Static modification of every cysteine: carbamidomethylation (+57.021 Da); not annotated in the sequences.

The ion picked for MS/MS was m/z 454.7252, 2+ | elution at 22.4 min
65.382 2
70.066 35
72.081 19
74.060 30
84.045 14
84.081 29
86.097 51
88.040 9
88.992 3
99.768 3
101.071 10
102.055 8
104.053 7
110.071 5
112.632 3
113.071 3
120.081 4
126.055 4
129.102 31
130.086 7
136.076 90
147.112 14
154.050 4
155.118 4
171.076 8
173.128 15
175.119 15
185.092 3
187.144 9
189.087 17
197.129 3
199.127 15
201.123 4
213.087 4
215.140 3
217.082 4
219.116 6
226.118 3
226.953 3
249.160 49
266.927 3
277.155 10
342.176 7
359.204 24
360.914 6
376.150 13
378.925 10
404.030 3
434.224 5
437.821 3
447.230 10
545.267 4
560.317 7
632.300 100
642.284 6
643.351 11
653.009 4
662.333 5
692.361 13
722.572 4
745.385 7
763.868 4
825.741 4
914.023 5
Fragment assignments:
175.119 y1
359.204 y3
545.267 y5
632.300 y6
745.385 y7
277.155 b2
342.176 y3-NH3
249.160 a2
173.128 LS-CO internal
185.092 PS internal
201.123 LS internal
70.066 imm. P
84.045 imm. E-H2O
86.097 imm. L/I
102.055 imm. E
136.076 imm. Y
Candidate: YLSGEPSR
Conf.: 0.95
Modifications: none
Error: -4.5 ppm
Intensity explained: 53%
From protein: 26S proteasome regulatory subunit 8 (A0A3Q0KKA3)

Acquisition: Sample: Schistosoma mansoni. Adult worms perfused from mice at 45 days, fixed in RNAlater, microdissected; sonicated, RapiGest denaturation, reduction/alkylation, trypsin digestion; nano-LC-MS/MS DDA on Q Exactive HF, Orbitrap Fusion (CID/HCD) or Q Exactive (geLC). The sample: material: esophageal fragment; time: adult, 45 days after mouse infection. Proteins were proteolysed with trypsin.